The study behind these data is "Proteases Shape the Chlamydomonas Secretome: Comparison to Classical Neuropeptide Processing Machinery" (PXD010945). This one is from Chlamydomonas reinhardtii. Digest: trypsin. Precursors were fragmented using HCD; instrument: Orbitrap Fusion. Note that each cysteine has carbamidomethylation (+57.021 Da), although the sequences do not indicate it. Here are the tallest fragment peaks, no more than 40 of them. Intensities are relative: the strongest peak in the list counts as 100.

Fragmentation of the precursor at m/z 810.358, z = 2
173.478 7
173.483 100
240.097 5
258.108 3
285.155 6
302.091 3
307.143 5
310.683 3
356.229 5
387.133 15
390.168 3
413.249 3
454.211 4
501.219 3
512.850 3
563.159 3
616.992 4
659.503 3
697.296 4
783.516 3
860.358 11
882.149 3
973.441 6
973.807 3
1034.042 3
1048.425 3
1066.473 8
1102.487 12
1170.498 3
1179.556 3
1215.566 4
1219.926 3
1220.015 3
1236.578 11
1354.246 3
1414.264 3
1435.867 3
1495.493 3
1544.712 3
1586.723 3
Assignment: EQM[+15.9949]LELYNEFCK 99%
Formula: C70H106N16O24S2
Cleavages seen: 8 of 11
Measured neutral mass: 1618.701 Da
Order not shown by the fragments: E1-Q2, N8-E9, C11-K12
Interpreted peaks:
- b2-H2O, 240.097
- b2, 258.108
- y2, 307.143
- b3-H2O, 387.133
- M[+15.9949]LE internal, 390.168
- y3, 454.211
- y5, 697.296
- y6, 860.358
- y7, 973.441
- y8, 1102.487
- y9, 1215.566